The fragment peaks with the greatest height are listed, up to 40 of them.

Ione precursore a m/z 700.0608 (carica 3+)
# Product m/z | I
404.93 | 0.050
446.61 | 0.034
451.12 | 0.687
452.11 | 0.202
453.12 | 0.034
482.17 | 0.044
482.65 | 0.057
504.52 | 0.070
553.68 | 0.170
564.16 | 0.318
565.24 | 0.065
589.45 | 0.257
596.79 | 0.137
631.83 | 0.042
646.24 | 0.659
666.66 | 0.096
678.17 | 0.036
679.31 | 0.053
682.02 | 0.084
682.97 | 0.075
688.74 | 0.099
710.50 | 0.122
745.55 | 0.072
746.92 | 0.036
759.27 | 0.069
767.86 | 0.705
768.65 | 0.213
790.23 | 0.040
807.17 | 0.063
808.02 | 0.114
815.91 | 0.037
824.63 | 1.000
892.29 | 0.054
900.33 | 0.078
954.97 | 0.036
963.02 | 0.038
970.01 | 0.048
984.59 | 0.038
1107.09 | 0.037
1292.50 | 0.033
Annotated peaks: 824.63 is b12 2+, 767.86 is b11 2+, 451.12 is y1, 646.24 is b9 2+, 564.16 is y2, 452.11 is y1 13C, 596.79 is b8 2+, 565.24 is y2 13C, 807.17 is y4, 892.29 is b5, 482.17 is b6 2+, 790.23 is y4-NH3
Peptide call: [TMTpro]-DLVM[Oxidation]IANDVNEIK[TMTpro], probability 90%
Monoisotopic mass: 2097.1637 Da
Error: -1.5 ppm
Bond coverage: 6 of 12
Order not fixed by the main ion series: D1-I5, N7-D8, N10-E11

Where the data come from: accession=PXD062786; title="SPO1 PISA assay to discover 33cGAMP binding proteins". Sample organism: Bacillus phage SPO1. Infected lysate plus ligand (200 µM) heated 48–58 °C; soluble fraction reduced, alkylated, precipitated, trypsin/LysC digested, TMTpro 16-plex labelled, pooled, high-pH fractionated (6); Orbitrap Eclipse with FAIMS, 180-min nanoLC, SPS-MS3 quantification. Experimental condition: material: phage-infected cell lysate; extract: soluble protein after heat treatment (PISA); multiplexed conditions: buffer control, 3′3′-cGAMP 200 µM, 3′3′-cGG 200 µM; heat gradient 48–58 °C. Digestion protease: trypsin. Measured on Orbitrap Eclipse (CID). Expect fragment mass errors of up to 0.5 m/z.